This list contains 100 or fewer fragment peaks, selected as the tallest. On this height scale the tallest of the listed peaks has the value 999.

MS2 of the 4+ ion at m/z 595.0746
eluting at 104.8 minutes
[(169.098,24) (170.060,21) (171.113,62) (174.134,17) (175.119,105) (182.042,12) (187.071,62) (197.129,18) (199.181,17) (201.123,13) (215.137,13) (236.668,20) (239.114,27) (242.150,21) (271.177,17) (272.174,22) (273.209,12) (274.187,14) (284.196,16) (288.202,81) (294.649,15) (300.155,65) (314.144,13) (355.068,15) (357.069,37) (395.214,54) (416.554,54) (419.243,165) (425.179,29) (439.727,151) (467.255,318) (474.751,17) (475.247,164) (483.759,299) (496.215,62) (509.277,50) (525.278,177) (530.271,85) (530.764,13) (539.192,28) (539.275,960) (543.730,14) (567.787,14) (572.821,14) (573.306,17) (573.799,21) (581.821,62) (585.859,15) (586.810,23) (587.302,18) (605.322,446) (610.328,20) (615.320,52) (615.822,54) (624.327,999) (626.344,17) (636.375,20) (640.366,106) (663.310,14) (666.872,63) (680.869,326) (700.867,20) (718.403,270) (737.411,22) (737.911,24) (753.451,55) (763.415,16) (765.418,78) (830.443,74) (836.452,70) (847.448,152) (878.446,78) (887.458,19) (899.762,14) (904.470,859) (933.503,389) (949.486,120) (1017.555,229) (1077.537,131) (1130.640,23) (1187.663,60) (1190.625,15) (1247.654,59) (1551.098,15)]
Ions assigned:
mz,ion
175.119,y1 +R
288.202,y2 +L
419.243,y3 +M
605.322,y4 +W
718.403,y5 +L
847.448,y6 +E
904.470,y7 +G
1017.555,y8 +L
509.277,y8(2+)
1130.640,y9 +L
1187.663,y10 +G
239.114,b2 +TH
395.214,b3 +R
763.415,b7
878.446,b8 +D
439.727,b8(2+)
949.486,b9 +A
475.247,b9(2+)
1077.537,b10 +Q
539.275,b10(2+)
1190.625,b11 +I
1247.654,b12 +G
624.327,b12(2+)
416.554,b12(3+)
680.869,b13(2+) +L
737.411,b14(2+) +L
830.443,b16(2+) +GE
271.177,y2-NH3
294.649,y4-NH3(2+)
530.271,b10-H2O(2+)
530.764,b10-NH3(2+)
586.810,b11-H2O(2+)
587.302,b11-NH3(2+)
615.320,b12-H2O(2+)
171.113,IG internal
187.071,AD internal
201.123,LS internal
242.150,QI internal
284.196,IGL internal
300.155,LGE internal
615.822,b12-H2O(2+) isotope
737.911,b14(2+) isotope
ID: THRPLSADAQIGLLGELWMLR
Confidence in the match: 99%
Mods: none | Monoisotopic mass: 2376.2736 Da | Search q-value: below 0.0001 | Protein's organism: Paracoccus denitrificans | Residues the ladder does not order: T1-H2, P4-A7

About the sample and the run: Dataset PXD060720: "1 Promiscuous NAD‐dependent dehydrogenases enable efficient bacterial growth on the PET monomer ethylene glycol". Derived from Paracoccus denitrificans SD1. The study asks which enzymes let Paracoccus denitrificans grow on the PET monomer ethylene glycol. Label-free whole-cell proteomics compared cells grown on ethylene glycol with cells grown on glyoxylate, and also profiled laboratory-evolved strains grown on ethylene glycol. The sample: material: cells. Protein digestion was performed with trypsin. MS/MS on Orbitrap Exploris 480, fragmentation by HCD.